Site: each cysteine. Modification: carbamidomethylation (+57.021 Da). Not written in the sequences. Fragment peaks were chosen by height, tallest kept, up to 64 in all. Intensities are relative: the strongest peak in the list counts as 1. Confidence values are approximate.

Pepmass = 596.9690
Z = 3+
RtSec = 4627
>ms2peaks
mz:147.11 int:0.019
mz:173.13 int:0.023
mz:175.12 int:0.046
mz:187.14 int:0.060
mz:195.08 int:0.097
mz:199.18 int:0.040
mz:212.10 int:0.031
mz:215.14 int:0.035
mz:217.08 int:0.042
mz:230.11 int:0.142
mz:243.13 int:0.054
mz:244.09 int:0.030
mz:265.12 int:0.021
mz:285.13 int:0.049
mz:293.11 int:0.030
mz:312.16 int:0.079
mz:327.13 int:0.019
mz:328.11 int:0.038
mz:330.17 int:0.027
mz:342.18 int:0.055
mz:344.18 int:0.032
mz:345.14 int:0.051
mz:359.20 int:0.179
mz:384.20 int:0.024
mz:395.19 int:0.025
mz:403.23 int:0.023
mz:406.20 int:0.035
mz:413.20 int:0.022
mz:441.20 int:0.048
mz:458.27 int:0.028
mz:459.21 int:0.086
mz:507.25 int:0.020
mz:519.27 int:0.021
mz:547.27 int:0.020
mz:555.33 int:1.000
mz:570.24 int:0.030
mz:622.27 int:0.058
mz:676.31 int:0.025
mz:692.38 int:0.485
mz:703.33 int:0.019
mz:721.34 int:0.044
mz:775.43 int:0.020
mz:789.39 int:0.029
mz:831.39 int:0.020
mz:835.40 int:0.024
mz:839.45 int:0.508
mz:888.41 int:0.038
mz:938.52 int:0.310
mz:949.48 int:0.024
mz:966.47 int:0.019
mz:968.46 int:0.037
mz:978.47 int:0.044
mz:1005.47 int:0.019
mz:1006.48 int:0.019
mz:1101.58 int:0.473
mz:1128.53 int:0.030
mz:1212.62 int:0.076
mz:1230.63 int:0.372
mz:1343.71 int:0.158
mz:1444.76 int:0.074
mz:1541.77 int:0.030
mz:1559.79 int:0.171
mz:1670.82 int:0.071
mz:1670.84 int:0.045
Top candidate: TQDTLEYVFHPVPSR
Estimated probability: 99%
Next best: nothing close
Formula: C81H121N21O25 | Explained intensity: 85% | Backbone bonds with an ion: 12 of 14 | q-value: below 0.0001 | Precursor neutral mass: 1787.885 Da | Order taken from the database: T1-Q2, P13-S14
Matched peaks: 555.33: y5; 839.45: y7; 692.38: y6; 1101.58: y9; 1230.63: y10; 938.52: y8; 359.20: y3; 1559.79: y13; 1343.71: y11; 230.11: b2; 459.21: internal-DTLE; 312.16: internal-DTL-H2O; 1212.62: y10-H2O; 1444.76: y12; 1670.82: y14-NH3; 187.14: internal-TL-CO; 342.18: y3-NH3; 243.13: internal-LE; 345.14: b3; 285.13: internal-FH; 175.12: y1; 217.08: internal-DT; 328.11: b3-NH3; 215.14: internal-TL; 406.20: internal-LEY; 344.18: internal-TLE; 212.10: b2-H2O; 244.09: internal-QD; 1541.77: y13-H2O; 293.11: internal-EY; 458.27: y4; 330.17: internal-DTL; 384.20: internal-VFH; 265.12: internal-EY-CO; 507.25: internal-TLEY; 327.13: b3-H2O

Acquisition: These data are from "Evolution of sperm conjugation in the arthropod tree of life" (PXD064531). The proteins were cleaved with trypsin. Acquisition was done on Orbitrap Fusion Lumos.